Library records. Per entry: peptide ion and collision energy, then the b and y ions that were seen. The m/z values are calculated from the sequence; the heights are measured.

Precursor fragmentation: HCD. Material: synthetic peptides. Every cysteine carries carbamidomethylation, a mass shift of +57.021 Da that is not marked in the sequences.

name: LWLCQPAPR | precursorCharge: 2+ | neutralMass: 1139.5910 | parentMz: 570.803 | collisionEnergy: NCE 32
#ProductMz	norm. int. [%]	label
175.119	7	y1
272.172	39	y2
300.171	48	b2
343.209	3	y3
364.679	1	y6^2
413.255	4	b3
421.221	1	y7^2
440.262	33	y4
514.261	2	y8^2
568.320	13	y5
701.344	1	b5
728.351	57	y6
841.435	100	y7
1027.514	8	y8

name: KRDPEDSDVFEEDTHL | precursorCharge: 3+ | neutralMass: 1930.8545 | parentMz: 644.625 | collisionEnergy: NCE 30
#ProductMz	norm. int. [%]	label
132.102	1	y1
269.161	26	y2
285.203	2	b2
313.666	4	b5^2
370.208	19	y3
371.180	16	b6^2
400.230	21	b3
414.696	6	b7^2
445.698	12	y7^2
472.209	100	b8^2
485.235	11	y4
495.232	1	y8^2
521.744	36	b9^2
595.278	9	b10^2
596.262	8	y10^2
614.278	26	y5
626.326	7	b5
659.799	6	b11^2
724.320	3	b12^2
741.353	9	b6
743.321	36	y6
766.823	2	y13^2
781.834	5	b13^2
828.385	4	b7
832.358	2	b14^2
890.389	44	y7
943.412	30	b8
989.457	6	y8
1042.480	13	b9
1104.484	2	y9
1189.548	1	b10
1191.516	1	y10
1306.543	1	y11

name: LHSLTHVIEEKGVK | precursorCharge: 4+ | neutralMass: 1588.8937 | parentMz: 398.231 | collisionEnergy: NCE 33
#ProductMz	norm. int. [%]	label
147.113	100	y1
246.181	12	y2
251.150	78	b2
268.160	14	y7^3
280.674	15	y5^2
301.183	19	y8^3
303.203	52	y3
338.182	59	b3
345.190	42	b6^2
345.195	42	y6^2
346.870	11	y9^3
380.552	11	y10^3
387.208	23	b10^3
394.724	37	b7^2
401.737	14	y7^2
431.298	22	y4
447.258	14	y12^3
451.266	23	b4
451.271	23	y8^2
492.944	21	y13^3
519.801	19	y9^2
552.314	9	b5
560.340	16	y5
570.325	34	y10^2
689.373	46	b6
689.383	46	y6
802.467	28	y7
901.525	9	b8
901.535	9	y8

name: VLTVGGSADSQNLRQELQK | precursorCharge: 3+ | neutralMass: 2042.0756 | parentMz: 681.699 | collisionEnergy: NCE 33
#ProductMz	norm. int. [%]	label
147.113	16	y1
213.160	37	b2
275.171	9	y2
314.207	17	b3
388.255	7	y3
517.298	2	y4
622.341	14	y10^2
645.357	2	y5
679.855	4	y11^2
715.373	7	y12^2
758.889	7	y13^2
787.400	22	y14^2
801.458	7	y6
815.911	100	y15^2
865.445	29	y16^2
915.969	43	y17^2
972.511	5	y18^2
1028.585	4	y8
1129.548	5	b12
1358.702	6	y11

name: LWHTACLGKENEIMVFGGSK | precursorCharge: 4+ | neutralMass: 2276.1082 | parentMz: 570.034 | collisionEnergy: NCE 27
#ProductMz	norm. int. [%]	label
147.113	7	y1
234.145	4	y2
248.132	6	y5^2
291.166	4	y3
297.666	4	y6^2
300.171	3	b2
305.161	1	b5^2
348.188	22	y4
363.186	7	y7^2
385.176	2	b6^2
437.230	6	b3
441.718	1	b7^2
470.229	1	b8^2
480.563	12	b12^3
495.256	54	y5
518.257	3	b13^3
538.277	5	b4
594.325	57	y6
598.798	2	b10^2
609.314	4	b5
655.819	9	b11^2
659.989	3	y18^3
698.350	6	y13^2
720.340	100	b12^2
722.015	3	y19^3
725.365	75	y7
754.893	3	y14^2
769.345	8	b6
776.882	37	b13^2
834.908	3	y15^2
838.449	3	y8
842.403	15	b14^2
882.429	9	b7
891.937	2	b15^2
939.451	5	b8
1196.588	1	b10

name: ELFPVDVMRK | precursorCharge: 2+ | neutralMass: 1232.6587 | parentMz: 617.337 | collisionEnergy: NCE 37
#ProductMz	norm. int. [%]	label
147.113	7	y1
243.134	45	b2
303.214	1	y2
324.679	1	y5^2
374.213	3	y6^2
390.202	1	b3
422.739	39	y7^2
434.254	6	y3
496.273	5	y8^2
533.323	26	y4
648.350	42	y5
747.418	26	y6
844.471	100	y7
991.539	14	y8

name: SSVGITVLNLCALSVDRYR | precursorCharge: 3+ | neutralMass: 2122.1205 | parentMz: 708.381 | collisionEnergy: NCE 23
#ProductMz	norm. int. [%]	label
175.071	3	b2
175.119	1	y1
274.140	2	b3
331.161	8	b4
444.245	7	b5
494.283	1	y3
545.293	2	b6
570.285	1	y9^2
626.827	1	y10^2
644.361	2	b7
683.848	7	y11^2
708.379	100	y5
740.390	19	y12^2
757.445	1	b8
789.925	12	y13^2
840.448	67	y14^2
896.991	11	y15^2
925.501	43	y16^2
975.035	5	y17^2

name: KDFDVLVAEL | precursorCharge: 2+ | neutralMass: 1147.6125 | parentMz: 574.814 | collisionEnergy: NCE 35
#ProductMz	norm. int. [%]	label
132.102	75	y1
244.129	19	b2
261.145	16	y2
332.182	18	y3
359.692	7	b6^2
391.198	10	b3
409.226	7	b7^2
431.250	4	y4
506.225	23	b4
605.293	46	b5
718.377	100	b6
817.445	66	b7
888.483	38	b8
1017.525	14	b9

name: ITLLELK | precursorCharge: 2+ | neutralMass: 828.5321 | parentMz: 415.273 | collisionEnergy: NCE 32
#ProductMz	norm. int. [%]	label
147.113	30	y1
215.139	83	b2
251.665	1	y4^2
260.197	100	y2
308.207	1	y5^2
328.223	29	b3
358.731	1	y6^2
389.239	36	y3
441.307	4	b4
502.324	56	y4
570.350	5	b5
615.408	75	y5
716.455	88	y6

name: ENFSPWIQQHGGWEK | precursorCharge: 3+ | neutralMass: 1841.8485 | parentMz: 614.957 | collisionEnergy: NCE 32
#ProductMz	norm. int. [%]	label
147.113	10	y1
244.093	27	b2
276.155	7	y2
357.172	2	y6^2
391.161	6	b3
421.201	1	y7^2
462.235	3	y3
478.193	1	b4
485.230	5	y8^2
519.256	4	y4
541.773	16	y9^2
576.278	22	y5
634.296	1	b10^2
634.812	23	y10^2
683.339	100	y11^2
713.337	19	y6
726.855	23	y12^2
761.325	1	b6
800.389	2	y13^2
841.395	10	y7
969.454	21	y8
1082.538	26	y9
1268.617	7	y10
1324.607	1	b11
1365.670	2	y11

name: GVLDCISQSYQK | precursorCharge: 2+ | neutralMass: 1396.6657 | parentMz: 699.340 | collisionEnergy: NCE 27
#ProductMz	norm. int. [%]	label
147.113	11	y1
157.097	25	b2
270.181	16	b3
275.171	10	y2
385.208	8	b4
438.235	12	y3
507.240	14	y8^2
525.267	28	y4
545.239	11	b5
564.753	4	y9^2
621.295	19	y10^2
653.325	15	y5
658.323	11	b6
740.357	100	y6
745.355	2	b7
853.441	41	y7
1013.472	44	y8
1128.499	81	y9
1241.583	20	y10
1251.567	1	b11